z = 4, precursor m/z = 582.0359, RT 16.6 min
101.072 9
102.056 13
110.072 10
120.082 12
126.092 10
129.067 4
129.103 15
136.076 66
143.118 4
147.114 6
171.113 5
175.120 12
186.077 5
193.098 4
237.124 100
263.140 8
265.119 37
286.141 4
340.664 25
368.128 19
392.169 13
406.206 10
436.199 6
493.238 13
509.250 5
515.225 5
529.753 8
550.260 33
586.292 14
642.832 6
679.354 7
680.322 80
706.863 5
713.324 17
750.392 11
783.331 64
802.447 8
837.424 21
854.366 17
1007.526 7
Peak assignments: 136.076 = immonium Y, 550.260 = y6, 713.324 = y7, 586.292 = b10^2, 102.056 = immonium E, 493.238 = y5, 175.120 = y1, 110.072 = immonium H, 406.206 = b3, 529.753 = b9^2, 642.832 = b11^2, 706.863 = b13^2, 509.250 = y20^4
Sequence: YKNEGHDTIILAGAEYGSGSSR
Posterior probability: 0.90
Modified residues: none | Chemical formula: C99H153N29O36 | Calculated monoisotopic mass: 2324.1033 Da | Precursor error: +4.8 ppm | Bond coverage: 10 of 21

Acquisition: The sample was obtained from Zea mays. Sample conditions: strain: Qingnong-11; material: young leaves; time: four-leaf stage; setting: greenhouse, 25 °C; extract: anti-malonyllysine antibody enrichment of tryptic peptides. The protease used was trypsin. Run on Q Exactive Plus, fragmented with HCD.